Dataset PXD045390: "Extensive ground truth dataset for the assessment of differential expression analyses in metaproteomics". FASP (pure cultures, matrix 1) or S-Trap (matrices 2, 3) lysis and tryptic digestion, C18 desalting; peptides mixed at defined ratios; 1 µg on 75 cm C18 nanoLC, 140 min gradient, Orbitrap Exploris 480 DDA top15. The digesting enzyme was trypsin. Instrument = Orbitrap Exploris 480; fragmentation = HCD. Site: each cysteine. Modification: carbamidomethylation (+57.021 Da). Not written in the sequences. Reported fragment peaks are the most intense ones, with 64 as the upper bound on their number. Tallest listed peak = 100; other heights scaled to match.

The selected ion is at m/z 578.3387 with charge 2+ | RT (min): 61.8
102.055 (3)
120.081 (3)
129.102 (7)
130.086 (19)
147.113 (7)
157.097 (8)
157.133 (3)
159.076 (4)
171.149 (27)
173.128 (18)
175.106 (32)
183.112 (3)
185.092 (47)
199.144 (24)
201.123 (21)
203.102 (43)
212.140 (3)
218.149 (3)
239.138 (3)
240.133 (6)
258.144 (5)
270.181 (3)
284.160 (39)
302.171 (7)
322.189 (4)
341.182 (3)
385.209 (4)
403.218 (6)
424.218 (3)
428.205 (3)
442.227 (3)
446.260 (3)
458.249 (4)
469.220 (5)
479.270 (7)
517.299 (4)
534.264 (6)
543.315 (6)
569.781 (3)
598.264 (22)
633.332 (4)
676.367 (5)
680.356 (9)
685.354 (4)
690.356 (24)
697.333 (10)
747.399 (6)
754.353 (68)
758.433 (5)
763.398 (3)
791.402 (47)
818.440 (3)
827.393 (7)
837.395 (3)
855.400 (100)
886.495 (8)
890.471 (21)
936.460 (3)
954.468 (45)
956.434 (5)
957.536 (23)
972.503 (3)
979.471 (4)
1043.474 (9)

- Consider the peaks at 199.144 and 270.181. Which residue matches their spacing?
  The gap is 71.037, which matches alanine (A), residue mass 71.037.

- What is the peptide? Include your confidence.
  1. VVAGASKPAVEK | high

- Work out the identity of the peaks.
  147.113,y1
446.260,y4
543.315,y5
758.433,y7
886.495,y9
957.536,y10
479.270,y10++
199.144,b2
270.181,b3
129.102,y1-H2O
130.086,y1-NH3
258.144,y2-H2O
171.149,a2
102.055,E immonium

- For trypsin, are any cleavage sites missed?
  The peptide contains none.

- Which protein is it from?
  Large ribosomal subunit protein uL15 (rplO, Q1MIC2, Rhizobium johnstonii), residues 129 to 140; it is shared, with other genes numbering 1.

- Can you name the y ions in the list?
  y1, y4, y5, y7, y9 and y10.

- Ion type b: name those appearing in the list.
  b2 and b3.